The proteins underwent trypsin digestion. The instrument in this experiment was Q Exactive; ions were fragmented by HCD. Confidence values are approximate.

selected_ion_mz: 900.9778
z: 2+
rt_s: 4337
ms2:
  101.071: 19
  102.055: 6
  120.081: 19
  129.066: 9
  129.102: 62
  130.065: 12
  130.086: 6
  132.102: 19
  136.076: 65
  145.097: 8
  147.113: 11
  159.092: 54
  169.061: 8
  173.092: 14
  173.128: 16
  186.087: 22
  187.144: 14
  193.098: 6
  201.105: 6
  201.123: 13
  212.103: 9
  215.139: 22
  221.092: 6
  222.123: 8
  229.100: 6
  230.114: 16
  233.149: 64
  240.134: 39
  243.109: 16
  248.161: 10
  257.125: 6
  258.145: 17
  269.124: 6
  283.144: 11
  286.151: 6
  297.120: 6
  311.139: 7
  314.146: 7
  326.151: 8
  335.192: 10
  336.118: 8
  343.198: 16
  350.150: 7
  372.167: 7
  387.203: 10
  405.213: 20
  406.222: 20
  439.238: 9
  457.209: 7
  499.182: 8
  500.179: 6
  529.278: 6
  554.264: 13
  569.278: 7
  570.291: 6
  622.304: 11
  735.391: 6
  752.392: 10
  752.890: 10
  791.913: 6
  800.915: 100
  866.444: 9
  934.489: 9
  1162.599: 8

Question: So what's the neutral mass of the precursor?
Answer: 1799.941 Da, found by subtracting 1.00728 from the m/z and multiplying the difference by 2.

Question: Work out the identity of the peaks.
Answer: 147.113 is y1 +K, 248.161 is y2 +T, 335.192 is y3 +S, 622.304 is y6 +SEA, 735.391 is y7 +I, 934.489 is y9 +AQ, 1162.599 is y11 +DL, 752.392 is y14++ +PML, 800.915 is y15++ +P, 201.123 is b2 +TV, 129.102 is y1-H2O, 130.086 is y1-NH3, 791.913 is y15-H2O++, 173.128 is a2, 326.151 is internal PPM, 439.238 is internal PPML, 457.209 is internal PMLD, 554.264 is internal PPMLD, 101.071 is imm Q, 102.055 is imm E, 752.890 is y14++ isotope

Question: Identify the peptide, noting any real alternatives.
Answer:
1) TVPPMLDLAQISEASTK (confidence 99%)

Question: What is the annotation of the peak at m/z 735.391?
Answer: The identity of the m/z 735.391 peak is y7: the last 7 residues (ISEASTK), charge 1+.